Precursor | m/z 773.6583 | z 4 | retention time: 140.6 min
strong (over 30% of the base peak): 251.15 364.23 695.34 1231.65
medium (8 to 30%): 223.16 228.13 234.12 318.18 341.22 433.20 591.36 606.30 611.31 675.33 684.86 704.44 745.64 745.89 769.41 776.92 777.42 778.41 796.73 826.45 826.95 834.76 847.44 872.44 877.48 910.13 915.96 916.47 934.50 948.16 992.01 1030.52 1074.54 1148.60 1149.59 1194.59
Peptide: LHLLNIGGSQDIHVVHFHGQTLLEN(deam)GNK (prob. 85%)
Precursor error: +1.4 ppm; Intensity explained: 58%; Bonds covered: 13 of 27; Protein's organism: Homo sapiens; Measured neutral mass: 3090.604 Da; Order taken from the database: L1-H2, G7-D11, V14-F17, G19-L22, L23-E24, G26-K28
Peak labels:
318.18 → y3
433.20 → y4
675.33 → y6
1074.54 → y10
606.30 → y11++
847.44 → y15++
915.96 → y16++
1194.59 → y22++
796.73 → y22+++
872.44 → y24+++
910.13 → y25+++
251.15 → b2
364.23 → b3
591.36 → b5
704.44 → b6
1148.60 → b11
223.16 → a2
769.41 → precursor-NH3++++
228.13 → internal LN
341.22 → internal LLN
916.47 → y16++ M+1

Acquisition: Sample: Homo sapiens. Recorded for this sample: material: peripheral blood mononuclear cell nuclear extract; treatment: none (nuclear proteome); extract: nuclear extract, FASP digest; method: label-free, SAX fractionation; fraction: SAX pH 4. Protease: trypsin. Frag. method: HCD.